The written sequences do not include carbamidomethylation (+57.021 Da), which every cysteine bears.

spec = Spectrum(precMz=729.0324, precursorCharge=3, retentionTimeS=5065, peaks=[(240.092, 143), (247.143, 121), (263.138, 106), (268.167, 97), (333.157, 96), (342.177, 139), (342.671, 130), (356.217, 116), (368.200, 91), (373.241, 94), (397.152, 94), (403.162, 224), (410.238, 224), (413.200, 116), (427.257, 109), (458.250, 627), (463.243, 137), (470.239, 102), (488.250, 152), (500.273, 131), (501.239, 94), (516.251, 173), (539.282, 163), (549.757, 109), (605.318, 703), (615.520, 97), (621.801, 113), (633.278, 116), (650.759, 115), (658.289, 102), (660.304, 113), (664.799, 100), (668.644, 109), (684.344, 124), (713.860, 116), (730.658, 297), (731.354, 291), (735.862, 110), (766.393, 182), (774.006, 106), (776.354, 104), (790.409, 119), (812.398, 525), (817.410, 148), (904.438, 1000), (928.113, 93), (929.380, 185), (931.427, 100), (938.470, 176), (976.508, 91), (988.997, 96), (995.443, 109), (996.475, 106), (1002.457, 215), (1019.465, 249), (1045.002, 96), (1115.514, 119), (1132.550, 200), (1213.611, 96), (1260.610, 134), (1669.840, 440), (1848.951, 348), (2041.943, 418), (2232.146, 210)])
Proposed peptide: EILCPAQLQLDNGQFWPR
Confidence: 0.98
Elemental formula: C98H149N27O28S | Calculated mass: 2184.0786 Da | Matched intensity: 42% | Backbone bonds with an ion: 10 of 17 | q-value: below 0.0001 | Measured neutral mass: 2184.075 Da | Order not fixed by the main ion series: E1-L3, P5-A6, N12-Q14, W16-R18
Ions assigned: 333.157 internal GQF | 356.217 b3 | 410.238 internal PAQL | 458.250 y3 | 488.250 a4 | 516.251 b4 | 605.318 y4 | 621.801 y10-H2O 2+ | 684.344 b6 | 812.398 b7 | 904.438 y7 | 1019.465 y8 | 1115.514 y9-NH3 | 1132.550 y9 | 1260.610 y10 | 1669.840 y14

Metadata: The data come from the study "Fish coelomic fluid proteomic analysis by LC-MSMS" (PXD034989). Cleavage enzyme: trypsin. The experiment used timsTOF Pro as its mass spectrometer.